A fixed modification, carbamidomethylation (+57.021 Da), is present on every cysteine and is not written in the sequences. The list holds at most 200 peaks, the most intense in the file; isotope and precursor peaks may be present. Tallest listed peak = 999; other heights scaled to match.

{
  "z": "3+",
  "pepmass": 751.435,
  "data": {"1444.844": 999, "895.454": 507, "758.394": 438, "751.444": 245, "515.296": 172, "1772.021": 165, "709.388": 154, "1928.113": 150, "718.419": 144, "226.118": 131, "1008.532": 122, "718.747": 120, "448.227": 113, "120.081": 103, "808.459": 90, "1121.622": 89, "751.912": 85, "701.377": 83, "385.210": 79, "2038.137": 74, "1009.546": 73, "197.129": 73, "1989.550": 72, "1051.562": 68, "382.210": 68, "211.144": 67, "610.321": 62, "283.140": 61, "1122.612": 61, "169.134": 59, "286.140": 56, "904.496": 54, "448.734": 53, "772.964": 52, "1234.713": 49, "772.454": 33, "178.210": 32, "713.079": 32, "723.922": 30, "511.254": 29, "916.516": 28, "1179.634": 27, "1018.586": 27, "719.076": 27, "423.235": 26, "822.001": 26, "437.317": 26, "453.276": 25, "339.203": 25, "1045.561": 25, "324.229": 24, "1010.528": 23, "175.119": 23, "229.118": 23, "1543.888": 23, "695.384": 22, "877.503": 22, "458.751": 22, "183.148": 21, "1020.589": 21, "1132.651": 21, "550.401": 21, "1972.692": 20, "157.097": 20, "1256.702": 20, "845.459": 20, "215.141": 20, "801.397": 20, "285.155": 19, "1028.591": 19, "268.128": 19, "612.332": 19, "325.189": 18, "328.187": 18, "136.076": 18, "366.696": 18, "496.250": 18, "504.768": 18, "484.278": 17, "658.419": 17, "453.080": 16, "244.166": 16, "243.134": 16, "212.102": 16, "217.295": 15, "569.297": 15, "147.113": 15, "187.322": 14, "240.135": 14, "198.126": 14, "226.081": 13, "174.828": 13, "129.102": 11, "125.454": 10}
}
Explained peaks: 129.102 int GV-CO, 157.097 int GV, 169.134 a2, 175.119 y1, 183.148 int PL-CO, 197.129 b2, 198.126 int PQ-CO, 211.144 int PL, 226.118 int PQ, 229.118 int VE, 268.128 int GVE-H2O, 283.140 int PQG, 285.155 int QGV, 286.140 int GVE, 324.229 int PLL, 325.189 b3, 328.187 int VEV, 382.210 b4, 385.210 int GVEV, 448.227 y8²⁺, 504.768 y9²⁺, 511.254 int PQGVE, 515.296 y5, 550.401 int PLLLL, 610.321 b6, 701.377 y6, 709.388 b7, 758.394 y7, 772.454 y14²⁺, 808.459 b8, 822.001 y15²⁺, 877.503 y16-H2O²⁺, 895.454 y8, 1008.532 y9, 1018.586 b10, 1028.591 y19²⁺, 1121.622 y10, 1234.713 y11, 1444.844 y13, 1772.021 y16, 1928.113 y18, 2038.137 y19-H2O
Putative IDs:
  VPQGVEVVPLLLLHGWPGSVR	very high
Modified residues: none; Elemental formula: C106H170N28O26; Calculated monoisotopic mass: 2251.2841 Da; Bonds covered: 15 of 20; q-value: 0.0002; Stretches of unproven order: V1-P2, P9-L10, P17-V20

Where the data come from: The study's record names Spodoptera frugiperda and Trichoplusia ni. Sample conditions: strain: High Five; material: cells; extract: tryptic peptides, high pH reversed-phase prefractionated; method: MaxQuant Andromeda peak list, HCD FTMS. The digestion used trypsin. Where isotope peaks gave a fragment's charge, it was converted to its singly charged m/z.